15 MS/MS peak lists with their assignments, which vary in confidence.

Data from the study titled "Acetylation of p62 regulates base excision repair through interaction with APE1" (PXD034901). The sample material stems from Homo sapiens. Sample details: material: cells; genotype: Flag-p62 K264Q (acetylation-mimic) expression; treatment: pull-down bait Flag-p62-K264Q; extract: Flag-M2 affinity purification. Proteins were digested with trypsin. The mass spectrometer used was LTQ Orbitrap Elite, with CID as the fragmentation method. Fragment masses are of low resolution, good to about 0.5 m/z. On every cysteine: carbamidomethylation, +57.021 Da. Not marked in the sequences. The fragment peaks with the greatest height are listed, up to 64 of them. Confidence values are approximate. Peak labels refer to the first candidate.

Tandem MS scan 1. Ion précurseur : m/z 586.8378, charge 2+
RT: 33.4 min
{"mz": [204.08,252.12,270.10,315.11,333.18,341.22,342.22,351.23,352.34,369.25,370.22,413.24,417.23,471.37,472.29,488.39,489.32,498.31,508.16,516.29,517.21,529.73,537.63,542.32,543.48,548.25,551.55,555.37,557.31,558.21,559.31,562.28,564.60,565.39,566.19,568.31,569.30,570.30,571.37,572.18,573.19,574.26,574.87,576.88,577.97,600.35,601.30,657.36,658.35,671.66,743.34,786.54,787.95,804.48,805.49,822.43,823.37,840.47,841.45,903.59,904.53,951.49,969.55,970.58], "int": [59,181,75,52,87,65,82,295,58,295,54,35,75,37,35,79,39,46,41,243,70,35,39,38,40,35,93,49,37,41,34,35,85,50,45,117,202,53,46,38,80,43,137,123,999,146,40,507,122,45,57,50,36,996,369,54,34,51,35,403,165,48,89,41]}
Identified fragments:
204.08 y2
252.12 b2-18 or y5^2
270.10 b2
315.11 y3-18
333.18 y3
341.22 a3
351.23 b3-18
369.25 b3
370.22 b3 M+1
488.39 a4
498.31 b4-18
516.29 b4
517.21 b4 M+1
555.37 b5-18
577.97 precursor-18^2
600.35 y6
601.30 y6 M+1
657.36 y7
658.35 y7 M+1
804.48 y8
805.49 y8 M+1
822.43 b8-18
823.37 b8-18 M+1
840.47 b8
841.45 b8 M+1
903.59 y9
904.53 y9 M+1
951.49 b9-18
969.55 b9
970.58 b9 M+1
Sequence: (fo)-IKVFGPGIEGK - likely or IK(fo)VFGPGIEGK - unlikely
The site of the modification is ambiguous.
Protein match: Filamin-B (FLNB, O75369)

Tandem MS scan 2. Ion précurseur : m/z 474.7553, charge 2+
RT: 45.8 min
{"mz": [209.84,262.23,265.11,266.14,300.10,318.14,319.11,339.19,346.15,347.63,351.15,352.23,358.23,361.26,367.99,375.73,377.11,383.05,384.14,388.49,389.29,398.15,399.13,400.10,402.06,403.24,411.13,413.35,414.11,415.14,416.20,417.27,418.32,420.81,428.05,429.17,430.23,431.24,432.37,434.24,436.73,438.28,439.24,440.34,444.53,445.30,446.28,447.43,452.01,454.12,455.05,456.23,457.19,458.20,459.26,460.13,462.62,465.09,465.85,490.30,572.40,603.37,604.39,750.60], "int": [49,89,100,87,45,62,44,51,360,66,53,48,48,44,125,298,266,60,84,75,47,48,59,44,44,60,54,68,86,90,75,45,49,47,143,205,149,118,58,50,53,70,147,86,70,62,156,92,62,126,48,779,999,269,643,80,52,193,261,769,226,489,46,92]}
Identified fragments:
262.23 y2
318.14 a3
346.15 b3
375.73 y6^2
377.11 y3
459.26 b4
460.13 b4 M+1
465.85 precursor-18^2
490.30 y4
572.40 b5
603.37 y5
604.39 y5 M+1
Sequence: (fo)-GLFIIDDK - probable
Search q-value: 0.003

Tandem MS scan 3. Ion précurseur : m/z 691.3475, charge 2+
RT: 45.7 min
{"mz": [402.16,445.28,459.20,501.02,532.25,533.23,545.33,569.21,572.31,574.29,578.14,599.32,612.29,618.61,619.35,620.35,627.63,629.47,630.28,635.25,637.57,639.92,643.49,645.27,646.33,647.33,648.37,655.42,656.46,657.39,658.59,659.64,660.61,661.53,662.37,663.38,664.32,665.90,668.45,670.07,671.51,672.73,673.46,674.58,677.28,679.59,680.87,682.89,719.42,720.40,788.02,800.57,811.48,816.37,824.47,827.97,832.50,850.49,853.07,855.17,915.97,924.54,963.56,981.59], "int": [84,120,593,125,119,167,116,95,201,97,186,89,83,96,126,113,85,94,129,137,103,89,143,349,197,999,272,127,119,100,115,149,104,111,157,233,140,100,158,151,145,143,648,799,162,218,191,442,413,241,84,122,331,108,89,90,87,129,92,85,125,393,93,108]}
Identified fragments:
445.28 b4-18
532.25 b5-18
533.23 y5
662.37 y6
663.38 b6
719.42 y7
832.50 y8
Sequence: (fo)-SLFSSIGEVESAK - unlikely

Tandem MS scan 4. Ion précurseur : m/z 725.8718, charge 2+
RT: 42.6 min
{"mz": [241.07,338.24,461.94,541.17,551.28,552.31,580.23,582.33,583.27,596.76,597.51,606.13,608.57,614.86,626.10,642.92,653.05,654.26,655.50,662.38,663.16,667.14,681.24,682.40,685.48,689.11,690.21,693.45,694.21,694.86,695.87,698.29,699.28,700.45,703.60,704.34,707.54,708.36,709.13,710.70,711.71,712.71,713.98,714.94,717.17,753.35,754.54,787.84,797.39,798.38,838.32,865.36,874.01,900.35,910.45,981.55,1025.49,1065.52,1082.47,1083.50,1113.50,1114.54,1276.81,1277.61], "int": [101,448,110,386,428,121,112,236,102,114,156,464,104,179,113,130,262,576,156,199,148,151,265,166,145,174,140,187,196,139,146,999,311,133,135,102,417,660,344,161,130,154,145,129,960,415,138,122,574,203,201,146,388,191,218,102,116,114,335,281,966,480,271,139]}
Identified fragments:
241.07 b2
338.24 y2
541.17 b5
551.28 y4
552.31 y4 M+1
606.13 y10^2
654.26 b6
662.38 y11^2
681.24 y5-17
698.29 y5
699.28 y5 M+1
717.17 precursor-18^2
753.35 b7
754.54 b7 M+1
797.39 y6
798.38 y6 M+1
900.35 b8
910.45 y7
1025.49 y8
1065.52 y9-17
1082.47 y9
1083.50 y9 M+1
1113.50 b10
1114.54 b10 M+1
Sequence: (fo)-VLQGDLVM(ox)NVYR - probable
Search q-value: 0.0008
Protein match: Fatty acid synthase (FASN, P49327)

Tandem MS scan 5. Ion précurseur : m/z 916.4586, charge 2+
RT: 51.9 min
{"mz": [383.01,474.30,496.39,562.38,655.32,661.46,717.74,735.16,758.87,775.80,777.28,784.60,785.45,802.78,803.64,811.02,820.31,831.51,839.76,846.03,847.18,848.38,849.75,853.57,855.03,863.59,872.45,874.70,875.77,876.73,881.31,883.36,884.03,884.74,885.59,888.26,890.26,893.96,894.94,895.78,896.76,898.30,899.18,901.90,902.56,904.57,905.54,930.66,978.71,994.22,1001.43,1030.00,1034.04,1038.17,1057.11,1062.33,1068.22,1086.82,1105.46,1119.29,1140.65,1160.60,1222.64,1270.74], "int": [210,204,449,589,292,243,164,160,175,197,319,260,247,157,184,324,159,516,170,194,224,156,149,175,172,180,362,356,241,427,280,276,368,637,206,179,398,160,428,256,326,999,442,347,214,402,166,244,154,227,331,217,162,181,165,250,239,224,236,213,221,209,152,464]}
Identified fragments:
562.38 y4
661.46 y5
831.51 y7
902.56 b9
930.66 y8
1001.43 b10
1270.74 b13
Sequence: (fo)-AINCATSGVVGLVNCLR - unlikely

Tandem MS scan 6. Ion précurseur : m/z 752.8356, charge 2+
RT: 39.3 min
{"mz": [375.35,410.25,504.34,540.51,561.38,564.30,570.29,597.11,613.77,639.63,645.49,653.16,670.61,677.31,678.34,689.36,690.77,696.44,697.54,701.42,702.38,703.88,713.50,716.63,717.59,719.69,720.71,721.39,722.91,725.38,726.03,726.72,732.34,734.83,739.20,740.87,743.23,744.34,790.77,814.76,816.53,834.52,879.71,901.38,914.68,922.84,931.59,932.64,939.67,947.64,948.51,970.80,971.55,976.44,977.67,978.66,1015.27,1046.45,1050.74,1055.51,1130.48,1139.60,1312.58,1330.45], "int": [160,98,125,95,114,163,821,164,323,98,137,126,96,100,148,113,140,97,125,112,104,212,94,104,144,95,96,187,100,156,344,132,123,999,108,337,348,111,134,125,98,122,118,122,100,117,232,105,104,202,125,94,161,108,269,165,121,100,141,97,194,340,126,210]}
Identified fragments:
375.35 y3
504.34 y4
570.29 y9^2
613.77 y10^2
1130.48 b9
1139.60 y9
1312.58 b11-18
1330.45 b11
Sequence: (fo)-SYSPYDM(ox)LESIR - probable
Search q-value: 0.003

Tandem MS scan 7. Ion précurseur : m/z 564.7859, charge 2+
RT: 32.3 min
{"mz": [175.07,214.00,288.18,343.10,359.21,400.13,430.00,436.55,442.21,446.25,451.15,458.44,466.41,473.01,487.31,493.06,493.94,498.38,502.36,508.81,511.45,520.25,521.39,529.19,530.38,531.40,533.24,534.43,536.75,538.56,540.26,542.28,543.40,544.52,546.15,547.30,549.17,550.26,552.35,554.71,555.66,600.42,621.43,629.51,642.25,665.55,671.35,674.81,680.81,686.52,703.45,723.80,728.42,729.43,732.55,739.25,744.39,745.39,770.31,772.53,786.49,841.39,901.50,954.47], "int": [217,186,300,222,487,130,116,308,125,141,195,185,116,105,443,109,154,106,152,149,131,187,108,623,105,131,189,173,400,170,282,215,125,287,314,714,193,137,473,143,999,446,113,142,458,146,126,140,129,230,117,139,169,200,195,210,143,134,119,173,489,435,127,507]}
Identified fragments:
175.07 y1
214.00 b3
288.18 y2
343.10 b4
359.21 y3
400.13 b5
458.44 y8^2
487.31 y4
493.94 y9^2
529.19 b6
530.38 b6 M+1
555.66 precursor-18^2
600.42 y5
642.25 b7
729.43 y6
770.31 b8
786.49 y7
841.39 b9
954.47 b10
Sequence: (fo)-GGAEGELQALR - probable
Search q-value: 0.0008
Protein match: Plectin (PLEC, Q15149)

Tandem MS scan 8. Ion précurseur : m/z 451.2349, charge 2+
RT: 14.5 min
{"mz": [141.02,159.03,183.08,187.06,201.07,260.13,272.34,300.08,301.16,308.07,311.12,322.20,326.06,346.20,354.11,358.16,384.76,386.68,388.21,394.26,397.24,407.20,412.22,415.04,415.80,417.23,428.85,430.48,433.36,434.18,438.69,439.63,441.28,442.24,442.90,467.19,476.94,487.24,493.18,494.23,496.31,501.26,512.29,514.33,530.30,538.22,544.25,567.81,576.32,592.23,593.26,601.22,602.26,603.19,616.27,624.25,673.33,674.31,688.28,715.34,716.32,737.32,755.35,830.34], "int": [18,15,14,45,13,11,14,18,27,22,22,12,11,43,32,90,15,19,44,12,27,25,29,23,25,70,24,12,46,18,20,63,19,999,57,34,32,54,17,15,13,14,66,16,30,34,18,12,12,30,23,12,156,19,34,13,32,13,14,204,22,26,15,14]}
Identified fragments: no assignments
Sequence: not identified

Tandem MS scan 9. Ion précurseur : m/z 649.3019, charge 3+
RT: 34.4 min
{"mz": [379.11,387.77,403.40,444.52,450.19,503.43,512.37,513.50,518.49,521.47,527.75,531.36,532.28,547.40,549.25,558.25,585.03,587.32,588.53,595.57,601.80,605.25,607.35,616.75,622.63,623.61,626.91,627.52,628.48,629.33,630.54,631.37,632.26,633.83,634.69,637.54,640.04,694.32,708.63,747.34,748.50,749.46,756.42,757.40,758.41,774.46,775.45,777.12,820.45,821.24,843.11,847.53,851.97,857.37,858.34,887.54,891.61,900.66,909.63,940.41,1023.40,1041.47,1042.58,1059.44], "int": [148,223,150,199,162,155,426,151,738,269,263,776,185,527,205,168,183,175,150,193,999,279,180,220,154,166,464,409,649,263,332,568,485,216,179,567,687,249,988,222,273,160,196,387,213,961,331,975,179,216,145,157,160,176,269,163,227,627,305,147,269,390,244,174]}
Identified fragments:
444.52 y7^2
518.49 y12^3
521.47 b8-18^2
531.36 y4
532.28 y4 M+1
547.40 y13^3
601.80 y14^3
626.91 y10^2
694.32 b5
708.63 y11^2 or b11^2
774.46 y6
775.45 y6 M+1
777.12 y12^2
820.45 y13^2
843.11 b13^2
857.37 b6
887.54 y7
891.61 b14-18^2
900.66 b14^2
1059.44 b8
Sequence: (fo)-DYSHYYTTIQDLRDK - likely

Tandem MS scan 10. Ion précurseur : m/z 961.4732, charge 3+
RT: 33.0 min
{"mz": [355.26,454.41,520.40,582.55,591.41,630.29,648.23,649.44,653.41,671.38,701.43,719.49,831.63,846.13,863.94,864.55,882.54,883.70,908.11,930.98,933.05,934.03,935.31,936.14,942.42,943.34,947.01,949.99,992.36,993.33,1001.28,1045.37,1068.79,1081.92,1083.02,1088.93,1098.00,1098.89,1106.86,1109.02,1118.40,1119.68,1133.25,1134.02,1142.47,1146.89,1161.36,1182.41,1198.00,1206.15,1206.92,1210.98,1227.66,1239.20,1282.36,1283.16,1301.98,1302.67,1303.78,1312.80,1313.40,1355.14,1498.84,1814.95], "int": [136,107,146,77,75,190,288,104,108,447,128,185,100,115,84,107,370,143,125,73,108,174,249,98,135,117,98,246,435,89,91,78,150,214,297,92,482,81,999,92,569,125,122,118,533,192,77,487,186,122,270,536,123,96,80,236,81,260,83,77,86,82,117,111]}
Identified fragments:
355.26 b4-18
454.41 b5-18
520.40 y6
582.55 b6-18
591.41 y7
648.23 y8
653.41 b7-18
671.38 b7
701.43 y9-18
719.49 y9
864.55 y10-18
882.54 y10
883.70 y10 M+1
908.11 b19^2
933.05 y21^2
992.36 b21-18^2
1001.28 b21^2
1068.79 y12
1083.02 b22^2
1106.86 y24^2
1118.40 b23^2
1133.25 y25-18^2
1142.47 y25^2
1146.89 b24^2
1182.41 b25^2
1206.15 y26^2
1210.98 b26^2
1239.20 b27^2
1355.14 b30^2
1498.84 b15
1814.95 b19
Sequence: (fo)-SLGSVQAPSYGARPVSSAASVYAGAGGSGSR - likely or SLGS(fo)VQAPSYGARPVSSAASVYAGAGGSGSR - unlikely
The site of the modification is ambiguous.
Protein match: Keratin, type I cytoskeletal 18 (KRT18, P05783)

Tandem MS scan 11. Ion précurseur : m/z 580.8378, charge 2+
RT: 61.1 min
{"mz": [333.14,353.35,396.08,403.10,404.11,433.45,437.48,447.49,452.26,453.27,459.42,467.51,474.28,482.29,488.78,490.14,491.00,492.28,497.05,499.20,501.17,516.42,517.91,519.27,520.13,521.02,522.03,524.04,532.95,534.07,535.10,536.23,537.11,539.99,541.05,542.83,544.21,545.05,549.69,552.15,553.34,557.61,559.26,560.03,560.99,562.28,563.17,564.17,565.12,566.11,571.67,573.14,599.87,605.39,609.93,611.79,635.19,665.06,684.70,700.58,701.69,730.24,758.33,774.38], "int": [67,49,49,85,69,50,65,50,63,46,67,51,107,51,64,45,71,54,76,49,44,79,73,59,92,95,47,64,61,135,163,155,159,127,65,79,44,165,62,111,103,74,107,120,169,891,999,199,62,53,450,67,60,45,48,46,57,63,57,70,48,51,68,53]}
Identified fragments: no assignments
Sequence: unidentified

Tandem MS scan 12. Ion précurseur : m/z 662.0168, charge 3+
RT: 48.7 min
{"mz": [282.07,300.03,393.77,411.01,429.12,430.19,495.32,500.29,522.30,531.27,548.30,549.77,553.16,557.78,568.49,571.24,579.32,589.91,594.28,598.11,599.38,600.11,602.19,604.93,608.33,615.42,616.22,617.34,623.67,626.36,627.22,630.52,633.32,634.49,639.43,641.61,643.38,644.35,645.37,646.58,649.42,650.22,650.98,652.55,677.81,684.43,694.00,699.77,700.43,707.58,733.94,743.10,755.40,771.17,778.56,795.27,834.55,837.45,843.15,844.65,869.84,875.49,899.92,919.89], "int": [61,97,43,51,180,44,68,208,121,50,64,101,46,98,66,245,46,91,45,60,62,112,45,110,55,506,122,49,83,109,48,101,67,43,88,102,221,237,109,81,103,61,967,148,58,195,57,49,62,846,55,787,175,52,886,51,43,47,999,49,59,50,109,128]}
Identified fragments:
300.03 b3
393.77 y7^2
429.12 b4
430.19 b4 M+1
500.29 b5
522.30 y9^2
557.78 y10^2
571.24 b6
600.11 b12^2 or y17^3
615.42 y11^2
630.52 y6
650.98 y12^2
677.81 b13^2
684.43 b7
707.58 y13^2
743.10 y14^2
755.40 b8
778.56 y15^2
843.15 y16^2
899.92 y17^2
919.89 b18^2
Sequence: (fo)-ASLEAAIADAEQRGELAIK - likely or AS(fo)LEAAIADAEQRGELAIK - unlikely
The site of the modification is ambiguous.
Protein match: Keratin, type II cytoskeletal 8 (KRT8, P05787)

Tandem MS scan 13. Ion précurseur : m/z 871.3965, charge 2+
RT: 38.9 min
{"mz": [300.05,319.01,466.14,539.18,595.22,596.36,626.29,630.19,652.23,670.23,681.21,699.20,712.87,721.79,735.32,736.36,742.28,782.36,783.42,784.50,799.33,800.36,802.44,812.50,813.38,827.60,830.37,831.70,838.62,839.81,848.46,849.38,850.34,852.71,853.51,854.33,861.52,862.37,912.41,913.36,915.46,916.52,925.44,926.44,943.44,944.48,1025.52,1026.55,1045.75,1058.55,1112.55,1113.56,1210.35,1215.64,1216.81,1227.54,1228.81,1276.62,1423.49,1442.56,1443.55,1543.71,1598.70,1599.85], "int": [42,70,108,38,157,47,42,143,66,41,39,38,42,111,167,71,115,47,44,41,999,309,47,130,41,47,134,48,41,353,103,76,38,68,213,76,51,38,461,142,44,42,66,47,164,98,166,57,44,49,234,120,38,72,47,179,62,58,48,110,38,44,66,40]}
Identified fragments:
319.01 y3
466.14 y4
595.22 y5
596.36 y5 M+1
670.23 y12^2
1276.62 b11
1423.49 b12
Sequence: (fo)-WTSQDSLLGMEFSGR - unlikely

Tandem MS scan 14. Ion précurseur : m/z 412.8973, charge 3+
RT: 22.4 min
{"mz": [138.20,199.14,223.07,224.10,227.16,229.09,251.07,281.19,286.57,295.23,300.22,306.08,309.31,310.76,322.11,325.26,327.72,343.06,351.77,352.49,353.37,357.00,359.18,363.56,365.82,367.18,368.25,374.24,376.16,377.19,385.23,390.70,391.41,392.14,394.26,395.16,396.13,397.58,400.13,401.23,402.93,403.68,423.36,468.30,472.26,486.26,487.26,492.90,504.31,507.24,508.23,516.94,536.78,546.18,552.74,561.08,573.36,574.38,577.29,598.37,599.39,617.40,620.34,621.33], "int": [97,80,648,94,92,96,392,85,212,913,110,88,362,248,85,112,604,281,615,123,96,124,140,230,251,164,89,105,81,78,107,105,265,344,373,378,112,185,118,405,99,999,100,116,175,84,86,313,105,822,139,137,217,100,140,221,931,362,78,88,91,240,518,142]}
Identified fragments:
309.31 b5^2
310.76 y5^2
365.82 b6^2
367.18 y6^2
374.24 b3-17 or y3-18
392.14 y3
423.36 b7^2
472.26 y8^2
486.26 b4-18
487.26 b4-17
504.31 b4
507.24 y4
508.23 y4 M+1
599.39 b5-18
617.40 b5
620.34 y5
621.33 y5 M+1
Sequence: (fo)-HKPLLIDMNK - likely or HK(fo)PLLIDMNK - unlikely
The site of the modification is ambiguous.

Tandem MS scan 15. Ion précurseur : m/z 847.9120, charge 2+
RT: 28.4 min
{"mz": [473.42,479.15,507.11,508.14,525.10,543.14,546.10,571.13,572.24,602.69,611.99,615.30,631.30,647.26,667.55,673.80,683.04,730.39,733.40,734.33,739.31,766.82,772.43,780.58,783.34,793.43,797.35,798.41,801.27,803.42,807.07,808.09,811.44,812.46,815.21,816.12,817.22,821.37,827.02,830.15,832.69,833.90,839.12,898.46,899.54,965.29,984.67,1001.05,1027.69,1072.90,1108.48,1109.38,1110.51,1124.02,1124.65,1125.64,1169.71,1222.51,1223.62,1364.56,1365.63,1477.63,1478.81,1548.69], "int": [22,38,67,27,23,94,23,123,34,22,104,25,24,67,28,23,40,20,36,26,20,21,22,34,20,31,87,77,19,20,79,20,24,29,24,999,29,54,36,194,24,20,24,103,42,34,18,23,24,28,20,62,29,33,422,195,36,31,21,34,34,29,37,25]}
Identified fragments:
543.14 a5
571.13 b5
572.24 b5 M+1
611.99 b12^2
631.30 y13^2
730.39 y8
733.40 y15^2
783.34 y9-18
797.35 b7
898.46 y10
899.54 y10 M+1
965.29 b9
1109.38 b11
1110.51 b11 M+1
1124.65 y12
1125.64 y12 M+1
1222.51 b12
1223.62 b12 M+1
1364.56 b14
1365.63 b14 M+1
1477.63 b15
1548.69 b16
Sequence: (fo)-SNM(ox)GHPEPASGLAALAK - likely or S(fo)NM(ox)GHPEPASGLAALAK - unlikely
The site of the modification is ambiguous.
Protein match: Fatty acid synthase (FASN, P49327)